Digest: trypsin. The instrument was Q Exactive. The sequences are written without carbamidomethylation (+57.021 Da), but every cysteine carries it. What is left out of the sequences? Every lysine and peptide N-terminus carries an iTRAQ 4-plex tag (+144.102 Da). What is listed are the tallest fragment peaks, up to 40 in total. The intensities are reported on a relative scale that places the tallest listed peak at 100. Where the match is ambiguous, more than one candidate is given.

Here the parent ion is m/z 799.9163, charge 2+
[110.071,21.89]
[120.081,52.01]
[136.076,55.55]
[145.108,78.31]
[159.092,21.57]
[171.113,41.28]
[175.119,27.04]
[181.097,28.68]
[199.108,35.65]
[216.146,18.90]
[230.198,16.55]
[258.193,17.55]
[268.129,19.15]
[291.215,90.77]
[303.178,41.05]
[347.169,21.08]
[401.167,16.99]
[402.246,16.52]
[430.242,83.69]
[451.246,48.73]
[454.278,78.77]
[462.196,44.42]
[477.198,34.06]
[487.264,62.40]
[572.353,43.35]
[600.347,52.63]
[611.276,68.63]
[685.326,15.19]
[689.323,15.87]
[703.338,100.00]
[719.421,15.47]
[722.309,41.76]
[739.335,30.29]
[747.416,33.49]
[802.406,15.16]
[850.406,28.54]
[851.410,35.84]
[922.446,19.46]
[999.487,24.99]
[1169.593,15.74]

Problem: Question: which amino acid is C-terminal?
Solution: That is lysine (K).

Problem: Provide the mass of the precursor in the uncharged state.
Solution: 1597.818 Da, from (m/z − 1.00728) × 2.

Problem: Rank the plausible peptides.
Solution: LGDGLFLQCCK - 0.99

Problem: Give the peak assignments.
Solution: imm. F at 120.081; tag ion at 145.108; int(GL) at 171.113; a1 at 230.198; b1 at 258.193; y1 at 291.215; a3 at 402.246; b3 at 430.242; y2 at 451.246; b4 at 487.264; a5 at 572.353; b5 at 600.347; y3 at 611.276; a6 at 719.421; y4-NH3 at 722.309; y4 at 739.335; b6 at 747.416; y6 at 999.487; y8 at 1169.593

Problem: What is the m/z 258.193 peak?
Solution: Identity of m/z 258.193: b1 - the first residue (L), charge 1+.

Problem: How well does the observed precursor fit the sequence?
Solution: The m/z calculates to 799.9173, so the error is -1.2 ppm.

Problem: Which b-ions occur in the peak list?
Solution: b1, b3, b4, b5 and b6.